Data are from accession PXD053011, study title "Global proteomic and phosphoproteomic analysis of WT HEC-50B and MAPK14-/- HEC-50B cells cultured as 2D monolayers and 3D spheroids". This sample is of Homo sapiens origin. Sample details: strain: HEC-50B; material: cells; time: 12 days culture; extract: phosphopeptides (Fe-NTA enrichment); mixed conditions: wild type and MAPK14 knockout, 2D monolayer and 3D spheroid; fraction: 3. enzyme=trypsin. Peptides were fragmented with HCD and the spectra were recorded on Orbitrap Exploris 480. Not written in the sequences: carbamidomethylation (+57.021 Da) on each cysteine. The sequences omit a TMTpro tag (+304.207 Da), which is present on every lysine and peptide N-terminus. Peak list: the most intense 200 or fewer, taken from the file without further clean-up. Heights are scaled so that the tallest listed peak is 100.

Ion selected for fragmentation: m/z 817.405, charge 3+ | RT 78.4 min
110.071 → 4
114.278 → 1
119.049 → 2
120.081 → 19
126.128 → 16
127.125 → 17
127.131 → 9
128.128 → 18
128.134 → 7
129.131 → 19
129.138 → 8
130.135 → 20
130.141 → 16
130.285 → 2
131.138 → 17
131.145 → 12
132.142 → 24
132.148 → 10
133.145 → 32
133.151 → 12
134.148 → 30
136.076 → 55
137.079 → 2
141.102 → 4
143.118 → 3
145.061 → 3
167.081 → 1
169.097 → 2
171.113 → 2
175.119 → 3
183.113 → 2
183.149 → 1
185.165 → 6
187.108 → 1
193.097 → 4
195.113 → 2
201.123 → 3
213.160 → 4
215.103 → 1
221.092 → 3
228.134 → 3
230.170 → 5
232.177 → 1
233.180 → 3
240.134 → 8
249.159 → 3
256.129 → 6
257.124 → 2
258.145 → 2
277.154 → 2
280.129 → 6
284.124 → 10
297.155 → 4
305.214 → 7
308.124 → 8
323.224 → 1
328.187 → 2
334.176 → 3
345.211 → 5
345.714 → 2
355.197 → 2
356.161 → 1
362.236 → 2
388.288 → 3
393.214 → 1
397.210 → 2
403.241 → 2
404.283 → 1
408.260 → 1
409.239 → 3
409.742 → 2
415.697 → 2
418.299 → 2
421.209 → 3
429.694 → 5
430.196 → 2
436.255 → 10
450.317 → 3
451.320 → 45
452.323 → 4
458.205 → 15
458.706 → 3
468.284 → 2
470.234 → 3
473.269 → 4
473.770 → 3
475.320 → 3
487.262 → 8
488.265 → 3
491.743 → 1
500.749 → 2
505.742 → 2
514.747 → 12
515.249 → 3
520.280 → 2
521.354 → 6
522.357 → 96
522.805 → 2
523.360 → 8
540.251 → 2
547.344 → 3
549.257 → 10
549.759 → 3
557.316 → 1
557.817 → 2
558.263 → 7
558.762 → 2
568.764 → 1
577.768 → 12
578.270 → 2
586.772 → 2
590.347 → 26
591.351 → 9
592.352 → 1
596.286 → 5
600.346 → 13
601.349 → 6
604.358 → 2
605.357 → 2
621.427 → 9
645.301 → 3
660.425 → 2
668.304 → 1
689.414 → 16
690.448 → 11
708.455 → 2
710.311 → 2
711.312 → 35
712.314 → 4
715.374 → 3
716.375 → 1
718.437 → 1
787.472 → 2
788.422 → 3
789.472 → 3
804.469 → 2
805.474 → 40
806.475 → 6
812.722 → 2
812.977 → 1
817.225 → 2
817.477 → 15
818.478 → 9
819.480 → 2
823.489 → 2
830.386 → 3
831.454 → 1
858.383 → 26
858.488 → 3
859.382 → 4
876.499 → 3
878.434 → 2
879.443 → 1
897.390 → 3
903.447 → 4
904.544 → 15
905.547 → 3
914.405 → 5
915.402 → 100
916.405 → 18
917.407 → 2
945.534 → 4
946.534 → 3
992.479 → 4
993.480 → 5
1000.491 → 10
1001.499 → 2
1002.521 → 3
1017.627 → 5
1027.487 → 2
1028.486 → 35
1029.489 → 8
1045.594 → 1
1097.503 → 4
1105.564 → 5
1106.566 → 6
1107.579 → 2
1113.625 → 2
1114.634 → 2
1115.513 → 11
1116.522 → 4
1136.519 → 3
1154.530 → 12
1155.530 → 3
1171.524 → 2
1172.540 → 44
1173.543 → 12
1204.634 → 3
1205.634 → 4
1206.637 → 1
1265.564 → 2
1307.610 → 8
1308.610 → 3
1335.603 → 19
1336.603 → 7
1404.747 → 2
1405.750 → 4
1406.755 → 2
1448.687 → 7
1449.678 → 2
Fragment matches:
451.320: y1
522.357: y2
621.427: y3
788.422: y4
903.447: y5
1002.521: y6
436.255: b1
596.286: b2
711.312: b3
858.383: b4
915.402: b5
1028.486: b6
1115.513: b7
1172.540: b8
1335.603: b9
1448.687: b10
690.448: y4-H3PO4
805.474: y5-H3PO4
403.241: y5-H3PO4++
904.544: y6-H3PO4
1017.627: y7-H3PO4
897.390: b5-H2O
1097.503: b7-H2O
1154.530: b8-H2O
408.260: a1
830.386: a4
1000.491: a6
1307.610: a9
143.118: int GI-CO
145.061: int SG
171.113: int GI
183.113: int IS-H2O
185.165: int LV-CO
187.108: int VD-CO
193.097: int GY-CO
201.123: int IS
213.160: int LV
215.103: int VD
221.092: int GY
240.134: int GIS-H2O
249.159: int YL-CO
258.145: int GIS
277.154: int YL
308.124: int SGY
328.187: int LVD
334.176: int GYL
421.209: int ISGY
120.081: imm. F
136.076: imm. Y
305.214: whole tag
126.128: tag reporter
127.125: tag reporter
127.131: tag reporter
128.128: tag reporter
128.134: tag reporter
129.131: tag reporter
129.138: tag reporter
130.135: tag reporter
130.141: tag reporter
131.138: tag reporter
131.145: tag reporter
132.142: tag reporter
132.148: tag reporter
133.145: tag reporter
133.151: tag reporter
134.148: tag reporter
137.079: imm. Y isotope
452.323: y1 isotope
523.360: y2 isotope
712.314: b3 isotope
806.475: y5-H3PO4 isotope
859.382: b4 isotope
905.547: y6-H3PO4 isotope
916.405: b5 isotope
917.407: b5 2nd isotope
1001.499: a6 isotope
1029.489: b6 isotope
1116.522: b7 isotope
1155.530: b8-H2O isotope
1173.543: b8 isotope
1308.610: a9 isotope
1336.603: b9 isotope
First choice: MCDFGISGYLVDS[+79.9663]VAK
Probability correct: 99%
Formula: C93[13C]14H171N20[15N]4O34PS2 | Calculated mass: 2449.1920 Da | Explained intensity: 71% | Bonds covered: 15 of 15 | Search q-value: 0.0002 | Observed mass: 2449.193 Da